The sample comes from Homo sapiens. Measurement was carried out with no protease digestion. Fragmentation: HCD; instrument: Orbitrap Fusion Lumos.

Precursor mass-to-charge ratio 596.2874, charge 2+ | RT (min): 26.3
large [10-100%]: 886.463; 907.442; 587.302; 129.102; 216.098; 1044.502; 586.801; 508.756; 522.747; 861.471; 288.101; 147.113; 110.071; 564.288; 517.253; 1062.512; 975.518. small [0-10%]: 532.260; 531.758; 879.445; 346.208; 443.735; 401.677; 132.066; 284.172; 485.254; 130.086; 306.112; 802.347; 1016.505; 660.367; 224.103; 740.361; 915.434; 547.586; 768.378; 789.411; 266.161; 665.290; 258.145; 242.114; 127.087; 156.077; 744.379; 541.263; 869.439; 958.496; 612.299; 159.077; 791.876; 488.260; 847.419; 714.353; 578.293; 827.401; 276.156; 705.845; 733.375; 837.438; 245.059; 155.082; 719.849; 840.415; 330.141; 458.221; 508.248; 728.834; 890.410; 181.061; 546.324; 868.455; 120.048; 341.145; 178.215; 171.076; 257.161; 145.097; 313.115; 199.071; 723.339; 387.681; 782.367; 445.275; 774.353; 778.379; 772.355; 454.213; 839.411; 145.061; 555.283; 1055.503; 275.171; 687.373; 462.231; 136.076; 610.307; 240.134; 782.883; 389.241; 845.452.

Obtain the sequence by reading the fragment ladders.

With m/z 596.2874 and charge 2+, the precursor has a neutral mass of 1190.560 Da.

y-ion series, C-terminus onward, starting at 19.018 (water plus a proton):
y1 147.113: +128.095 = K
y2 275.171: +128.058 = Q
y3 346.208: +71.037 = A
y4 445.275: +99.067 = V
y5 546.324: +101.049 = T
y6 660.367: +114.043 = N
y7 789.411: +129.044 = E
y8 886.463: +97.052 = P
Spacing between the final y ion and MH+: 305.10 = an unassigned stretch

In the b series, reading runs from the N-terminus and begins at a proton (1.007):
b2 159.077: +158.070 = a gap that fits A + S, or G + T (order open)
b3 306.112: +147.035 = M(+15.99)

What the steps support is {158.070}M(ox)PENTVAQK; they leave the rest open.

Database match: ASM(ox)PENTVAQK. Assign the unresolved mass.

Gap 158.070 -> AS (158.069)
Its calculated mass is 1190.560 Da, and the precursor gives 1190.560.

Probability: 0.99
Peak annotations: 147.113 [y1], 275.171 [y2], 346.208 [y3], 445.275 [y4], 546.324 [y5], 660.367 [y6], 789.411 [y7], 886.463 [y8], 443.735 [y8++], 517.253 [y9++], 159.077 [b2], 306.112 [b3], 129.102 [y1-H2O], 130.086 [y1-NH3], 257.161 [y2-H2O], 258.145 [y2-NH3], 868.455 [y8-H2O], 869.439 [y8-NH3], 485.254 [y9-CH4SO++], 508.248 [y9-H2O++], 242.114 [b3-CH4SO], 288.101 [b3-H2O], 782.367 [b8-CH4SO], 564.288 [precursor-CH4SO++], 341.145 [int. PEN], 541.263 [int. PENTV], 612.299 [int. PENTVA]